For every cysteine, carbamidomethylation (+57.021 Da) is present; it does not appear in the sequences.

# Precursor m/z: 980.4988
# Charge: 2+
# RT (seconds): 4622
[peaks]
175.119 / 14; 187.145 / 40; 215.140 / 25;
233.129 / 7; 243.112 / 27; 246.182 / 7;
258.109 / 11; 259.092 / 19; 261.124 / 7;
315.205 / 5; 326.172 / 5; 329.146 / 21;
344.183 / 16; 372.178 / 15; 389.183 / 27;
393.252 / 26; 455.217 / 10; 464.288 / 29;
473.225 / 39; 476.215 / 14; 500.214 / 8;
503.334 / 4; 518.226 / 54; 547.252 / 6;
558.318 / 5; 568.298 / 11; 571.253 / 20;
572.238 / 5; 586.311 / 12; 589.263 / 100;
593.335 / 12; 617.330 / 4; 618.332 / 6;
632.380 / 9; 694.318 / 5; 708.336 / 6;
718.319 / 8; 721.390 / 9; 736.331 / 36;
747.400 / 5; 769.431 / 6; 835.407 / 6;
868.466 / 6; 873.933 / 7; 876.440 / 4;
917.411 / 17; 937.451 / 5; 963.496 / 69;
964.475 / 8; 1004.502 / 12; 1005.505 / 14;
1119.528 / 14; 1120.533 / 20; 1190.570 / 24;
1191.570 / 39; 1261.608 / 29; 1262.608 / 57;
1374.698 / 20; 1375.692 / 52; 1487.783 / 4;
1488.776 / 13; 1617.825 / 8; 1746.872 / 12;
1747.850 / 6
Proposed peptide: TIEEILAADQEDESLRK
Match probability: 99%
Modified residues: none
Molecular formula: C82H138N22O33
Calculated monoisotopic mass: 1958.9797 Da
Explained intensity: 29%
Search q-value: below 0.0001
Fragment assignments: a2 = 187.145, b2 = 215.140, int(AAD) = 258.109, b3-18 = 326.172, b3 = 344.183, int(IEE) = 372.178, b4-18 = 455.217, b4 = 473.225, y4 = 503.334, a5 = 558.318, b5-18 = 568.298, b5 = 586.311, y5 = 632.380, y6 = 747.400, y7 = 876.440, y8 = 1004.502, y8 iso1 = 1005.505, y9 = 1119.528, y10 = 1190.570, y11 = 1261.608, y12 = 1374.698, y13 = 1487.783

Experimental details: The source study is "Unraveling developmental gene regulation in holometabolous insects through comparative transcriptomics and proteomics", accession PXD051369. Origin (species): Bombyx mori. Experimental condition: material: whole animal; time: pupa, day 3 post-pupation; stage: pupa. Peptides were produced with trypsin as the protease. The fragmentation method was HCD, and the measurements were made on Orbitrap Exploris 480.